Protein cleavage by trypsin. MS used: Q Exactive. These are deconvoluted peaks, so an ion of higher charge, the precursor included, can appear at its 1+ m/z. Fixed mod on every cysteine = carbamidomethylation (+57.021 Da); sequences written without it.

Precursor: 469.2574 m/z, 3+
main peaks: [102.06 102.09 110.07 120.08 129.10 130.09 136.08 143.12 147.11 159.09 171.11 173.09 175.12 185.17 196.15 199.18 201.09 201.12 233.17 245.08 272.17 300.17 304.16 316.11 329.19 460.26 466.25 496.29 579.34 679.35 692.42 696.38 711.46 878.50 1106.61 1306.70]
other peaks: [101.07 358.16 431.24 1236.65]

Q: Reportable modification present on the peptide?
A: No modifications to list.

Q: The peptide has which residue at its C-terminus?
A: The residue is arginine (R).

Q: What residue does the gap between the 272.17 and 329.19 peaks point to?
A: The gap amounts to 57.02; the matching residue is glycine (G) at residue mass 57.02.

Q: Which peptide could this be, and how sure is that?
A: VAEDLWLLHGPR, 0.99

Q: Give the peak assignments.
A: 102.06: Imm-E, 110.07: Imm-H, 143.12: a2, 159.09: Imm-W, 171.11: b2, 173.09: int AE-28, 175.12: y1, 201.09: int AE, 245.08: int ED, 272.17: y2, 300.17: int LW, 316.11: int AED, 329.19: y3, 358.16: int EDL, 431.24: y7-17^2, 466.25: y4, 496.29: y8^2, 579.34: y5, 692.42: y6, 878.50: y7, 1106.61: y9, 1306.70: y11

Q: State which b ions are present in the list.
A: b2.

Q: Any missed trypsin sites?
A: None were missed.